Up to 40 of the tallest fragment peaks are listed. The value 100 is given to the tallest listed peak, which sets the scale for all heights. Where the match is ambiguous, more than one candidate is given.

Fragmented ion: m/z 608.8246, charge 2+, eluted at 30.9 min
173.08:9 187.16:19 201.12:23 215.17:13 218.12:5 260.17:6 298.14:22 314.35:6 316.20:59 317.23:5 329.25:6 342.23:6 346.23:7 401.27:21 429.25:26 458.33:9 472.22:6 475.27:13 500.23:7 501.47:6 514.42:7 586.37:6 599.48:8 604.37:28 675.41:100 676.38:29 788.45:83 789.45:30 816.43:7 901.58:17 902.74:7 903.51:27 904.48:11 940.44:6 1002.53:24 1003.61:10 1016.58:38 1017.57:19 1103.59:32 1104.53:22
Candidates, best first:
1. LSDLLAEEQAK - almost certain
Molecular formula: C52H89N13O20
Calculated monoisotopic mass: 1215.6347 Da
Error: -0.0 ppm
Share of listed intensity explained: 78%
Measured neutral mass: 1215.635 Da
Ions assigned: 218.12 is y2 +AK; 346.23 is y3 +Q; 475.27 is y4 +E; 604.37 is y5 +E; 675.41 is y6 +A; 788.45 is y7 +L; 901.58 is y8 +L; 1016.58 is y9 +D; 1103.59 is y10 +S; 201.12 is b2 +LS; 316.20 is b3 +D; 429.25 is b4 +L; 458.33 is y4-NH3; 586.37 is y5-H2O; 298.14 is b3-H2O; 173.08 is a2; 401.27 is a4; 514.42 is a5; 676.38 is y6+i; 789.45 is y7+i; 902.74 is y8+i; 1017.57 is y9+i; 1104.53 is y10+i

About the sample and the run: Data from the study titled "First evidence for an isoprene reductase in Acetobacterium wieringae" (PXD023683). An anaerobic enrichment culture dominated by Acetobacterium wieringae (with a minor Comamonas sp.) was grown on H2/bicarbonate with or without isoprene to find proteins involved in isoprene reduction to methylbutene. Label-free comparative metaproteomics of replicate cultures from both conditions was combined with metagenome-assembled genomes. Experimental condition: organism: enrichment culture (Acetobacterium wieringae and Comamonas sp.); material: cells; medium: H2/bicarbonate minimal medium; treatment: isoprene; time: 10 days. For digestion, trypsin was used. Mass spectrometer: Orbitrap Fusion Lumos. Fragmentation method: HCD. Fragment tolerance: 0.5 m/z.